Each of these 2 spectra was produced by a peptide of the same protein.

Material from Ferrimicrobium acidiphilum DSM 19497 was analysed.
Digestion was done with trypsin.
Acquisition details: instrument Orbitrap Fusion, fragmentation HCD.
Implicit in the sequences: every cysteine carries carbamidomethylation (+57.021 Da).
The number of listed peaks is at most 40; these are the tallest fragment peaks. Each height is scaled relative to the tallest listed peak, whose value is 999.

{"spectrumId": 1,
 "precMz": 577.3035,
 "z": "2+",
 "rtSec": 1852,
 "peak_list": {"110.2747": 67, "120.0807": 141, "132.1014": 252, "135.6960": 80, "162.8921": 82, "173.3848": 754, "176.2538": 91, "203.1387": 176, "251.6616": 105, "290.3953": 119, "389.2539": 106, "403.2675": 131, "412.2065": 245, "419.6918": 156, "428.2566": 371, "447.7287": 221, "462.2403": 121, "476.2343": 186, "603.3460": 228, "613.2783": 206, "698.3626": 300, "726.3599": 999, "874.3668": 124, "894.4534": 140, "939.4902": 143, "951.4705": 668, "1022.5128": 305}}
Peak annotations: 132.1014 (y1) | 203.1387 (y2) | 428.2566 (y5) | 613.2783 (b6) | 726.3599 (b7) | 412.2065 (b8^2+) | 894.4534 (b9) | 447.7287 (b9^2+) | 951.4705 (b10) | 476.2343 (b10^2+) | 1022.5128 (b11) | 698.3626 (a7) | 120.0807 (Imm-F)
First choice: AFEHAGLPAGAL 99%

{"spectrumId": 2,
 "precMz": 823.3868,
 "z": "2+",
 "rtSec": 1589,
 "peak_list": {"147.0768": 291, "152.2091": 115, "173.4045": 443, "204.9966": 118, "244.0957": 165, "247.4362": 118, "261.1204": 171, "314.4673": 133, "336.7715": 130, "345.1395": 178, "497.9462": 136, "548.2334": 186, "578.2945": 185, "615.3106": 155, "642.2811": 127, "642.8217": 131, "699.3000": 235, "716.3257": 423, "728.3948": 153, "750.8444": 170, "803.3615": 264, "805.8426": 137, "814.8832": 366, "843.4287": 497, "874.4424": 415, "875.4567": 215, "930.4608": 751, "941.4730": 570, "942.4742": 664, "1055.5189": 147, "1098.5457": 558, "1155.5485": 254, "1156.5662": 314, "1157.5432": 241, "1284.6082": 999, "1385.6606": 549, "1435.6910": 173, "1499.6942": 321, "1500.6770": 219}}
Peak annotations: 147.0768 (y1) | 261.1204 (y2) | 548.2334 (y5) | 716.3257 (y7) | 803.3615 (y8) | 615.3106 (b5) | 728.3948 (b6) | 843.4287 (b7) | 930.4608 (b8) | 1098.5457 (b10) | 578.2945 (b11^2+) | 1284.6082 (b12) | 1385.6606 (b13) | 1499.6942 (b14) | 244.0957 (y2-17) | 345.1395 (y3-17) | 699.3000 (y7-17) | 814.8832 (prec-17^2+)
First choice: LDTERLDSPAGETNQ 99%

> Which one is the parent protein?
L-glutamate gamma-semialdehyde dehydrogenase (rocA2, A0A0D8FUP3).

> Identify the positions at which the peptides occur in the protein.
LDTERLDSPAGETNQ (610-624), AFEHAGLPAGAL (678-689).

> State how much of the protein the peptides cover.
Coverage 3% (27/984 residues).